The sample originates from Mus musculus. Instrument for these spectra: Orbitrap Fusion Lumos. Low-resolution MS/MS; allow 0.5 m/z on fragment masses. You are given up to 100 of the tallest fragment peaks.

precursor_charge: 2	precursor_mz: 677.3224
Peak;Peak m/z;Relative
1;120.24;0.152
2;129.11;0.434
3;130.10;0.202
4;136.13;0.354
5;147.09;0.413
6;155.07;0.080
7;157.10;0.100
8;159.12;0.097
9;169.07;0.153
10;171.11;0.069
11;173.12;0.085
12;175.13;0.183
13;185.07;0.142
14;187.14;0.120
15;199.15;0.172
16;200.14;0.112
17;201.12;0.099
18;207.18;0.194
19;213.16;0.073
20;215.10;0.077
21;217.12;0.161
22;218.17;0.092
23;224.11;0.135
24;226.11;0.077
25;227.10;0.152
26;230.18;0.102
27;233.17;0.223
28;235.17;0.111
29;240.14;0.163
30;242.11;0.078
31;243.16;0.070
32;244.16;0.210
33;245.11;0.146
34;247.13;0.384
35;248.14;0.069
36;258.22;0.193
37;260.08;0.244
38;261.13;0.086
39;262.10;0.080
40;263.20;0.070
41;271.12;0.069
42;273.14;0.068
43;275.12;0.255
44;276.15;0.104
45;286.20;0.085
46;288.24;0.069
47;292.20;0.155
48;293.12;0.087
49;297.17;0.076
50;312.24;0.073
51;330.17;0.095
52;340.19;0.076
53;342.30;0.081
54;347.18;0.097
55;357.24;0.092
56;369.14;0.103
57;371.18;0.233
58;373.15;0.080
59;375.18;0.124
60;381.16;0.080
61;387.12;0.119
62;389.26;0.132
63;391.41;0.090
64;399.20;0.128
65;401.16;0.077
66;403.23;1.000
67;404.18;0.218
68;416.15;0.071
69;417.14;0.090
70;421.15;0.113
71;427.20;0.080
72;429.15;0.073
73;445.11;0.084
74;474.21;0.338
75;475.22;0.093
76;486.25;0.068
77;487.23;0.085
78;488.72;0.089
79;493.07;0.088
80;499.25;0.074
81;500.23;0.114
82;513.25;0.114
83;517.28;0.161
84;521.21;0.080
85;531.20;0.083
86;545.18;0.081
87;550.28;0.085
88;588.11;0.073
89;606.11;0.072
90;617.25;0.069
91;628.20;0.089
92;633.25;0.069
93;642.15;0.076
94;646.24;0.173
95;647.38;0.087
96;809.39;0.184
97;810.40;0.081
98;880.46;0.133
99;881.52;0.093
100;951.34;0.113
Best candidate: (-17.03)-QYQAAYEQELK
P(correct): 0.99
Formula: C61H88N14O21
Share of listed intensity explained: 42%
Bond coverage: 9 of 10
Species: Mus musculus
Assignments:
ion	m/z
y1-H2O	129.11
Y immonium	136.13
y1	147.09
y2-H2O	242.11
a2	247.13
y2	260.08
b2	275.12
y3-H2O	371.18
a3	375.18
y3	389.26
b3	403.23
b3 M+1	404.18
b4	474.21
b4 M+1	475.22
y4-H2O	499.25
y4-NH3	500.23
y4	517.28
b5	545.18
y5	646.24
y5 M+1	647.38
y6	809.39
y6 M+1	810.40
y7	880.46
y7 M+1	881.52
y8	951.34